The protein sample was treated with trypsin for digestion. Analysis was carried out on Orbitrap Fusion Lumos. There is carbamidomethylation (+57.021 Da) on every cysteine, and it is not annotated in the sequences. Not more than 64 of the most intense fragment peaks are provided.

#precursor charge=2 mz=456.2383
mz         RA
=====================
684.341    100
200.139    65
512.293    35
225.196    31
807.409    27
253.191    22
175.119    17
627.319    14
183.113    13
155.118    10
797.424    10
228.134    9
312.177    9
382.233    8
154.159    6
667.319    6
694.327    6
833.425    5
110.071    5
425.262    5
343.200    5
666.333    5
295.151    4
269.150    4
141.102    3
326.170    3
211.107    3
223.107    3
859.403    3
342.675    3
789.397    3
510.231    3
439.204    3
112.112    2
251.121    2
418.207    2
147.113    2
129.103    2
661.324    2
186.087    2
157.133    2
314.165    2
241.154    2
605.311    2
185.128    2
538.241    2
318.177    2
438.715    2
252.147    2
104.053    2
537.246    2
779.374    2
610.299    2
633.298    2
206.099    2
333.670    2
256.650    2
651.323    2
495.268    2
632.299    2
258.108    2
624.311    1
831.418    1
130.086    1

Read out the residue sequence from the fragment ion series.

Precursor neutral mass is 910.462 Da (m/z 456.2383, charge state 2+).

Series: y; read from: C-terminus; start: water plus a proton (19.018):
y1 175.119: +156.101 = R
y2 312.177: +137.058 = H
y3 425.262: +113.085 = L/I
y4 512.293: +87.031 = S
y5 627.319: +115.026 = D
y6 684.341: +57.022 = G
y7 797.424: +113.083 = L/I
Step from the last y ion to MH+: 114.05 = N

The peptide matched here is NLGDSLHR; its mass is calculated as 910.462 Da. These steps cannot tell L from I.

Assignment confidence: 99%
Peak assignments: 110.071 is Imm-H, 175.119 is y1, 200.139 is a2, 211.107 is b2-NH3, 228.134 is b2, 256.650 is y4²⁺, 295.151 is y2-NH3, 312.177 is y2, 314.165 is y5²⁺, 333.670 is y6-H2O²⁺, 342.675 is y6²⁺, 425.262 is y3, 495.268 is y4-NH3, 512.293 is y4, 610.299 is y5-NH3, 627.319 is y5, 666.333 is y6-H2O, 667.319 is y6-NH3, 684.341 is y6, 797.424 is y7